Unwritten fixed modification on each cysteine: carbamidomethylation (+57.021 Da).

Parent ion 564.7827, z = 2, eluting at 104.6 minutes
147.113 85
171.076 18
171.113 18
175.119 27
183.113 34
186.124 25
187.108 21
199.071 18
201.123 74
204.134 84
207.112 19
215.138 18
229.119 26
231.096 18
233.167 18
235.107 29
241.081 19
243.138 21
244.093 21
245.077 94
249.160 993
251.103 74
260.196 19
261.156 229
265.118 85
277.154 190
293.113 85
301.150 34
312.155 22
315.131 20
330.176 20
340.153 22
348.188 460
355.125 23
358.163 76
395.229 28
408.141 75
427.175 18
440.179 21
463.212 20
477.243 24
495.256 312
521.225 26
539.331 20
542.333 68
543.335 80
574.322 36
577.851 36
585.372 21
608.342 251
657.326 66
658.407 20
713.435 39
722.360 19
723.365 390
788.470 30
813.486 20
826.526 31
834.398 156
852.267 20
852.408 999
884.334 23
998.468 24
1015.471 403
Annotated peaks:
- 147.113: y1+
- 204.134: y2+
- 261.156: y3+
- 348.188: y4+
- 495.256: y5+
- 608.342: y6+
- 723.365: y7+
- 852.408: y8+
- 1015.471: y9+
- 277.154: b2+
- 521.225: b4+
- 186.124: y2-H2O+
- 187.108: y2-NH3+
- 330.176: y4-H2O+
- 477.243: y5-H2O+
- 834.398: y8-H2O+
- 249.160: a2+
- 201.123: internal-DL-CO
- 207.112: internal-FS-CO
- 229.119: internal-DL
- 235.107: internal-FS
- 245.077: internal-ED
- 265.118: internal-YE-CO
- 293.113: internal-YE
- 340.153: internal-EDL-H2O
- 358.163: internal-EDL
- 408.141: internal-YED
Likeliest peptide: LYEDLFSGGK
Estimated confidence: confident
Calculated mass: 1127.5499 Da; Precursor mass error: +0.8 ppm; Protein's organism: Bdellovibrio bacteriovorus; Order not fixed by the main ion series: none

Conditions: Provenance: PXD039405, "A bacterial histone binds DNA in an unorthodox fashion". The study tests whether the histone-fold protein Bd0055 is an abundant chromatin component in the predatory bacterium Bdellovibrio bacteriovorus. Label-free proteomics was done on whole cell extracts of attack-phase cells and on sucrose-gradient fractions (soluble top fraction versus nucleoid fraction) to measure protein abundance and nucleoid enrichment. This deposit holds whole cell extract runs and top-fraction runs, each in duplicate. The sample: organism: Bdellovibrio bacteriovorus; material: cells; extract: whole cell extract; method: Q Exactive, HCD, 120 min gradient. Protein digestion was performed with trypsin. Fragmentation used: HCD.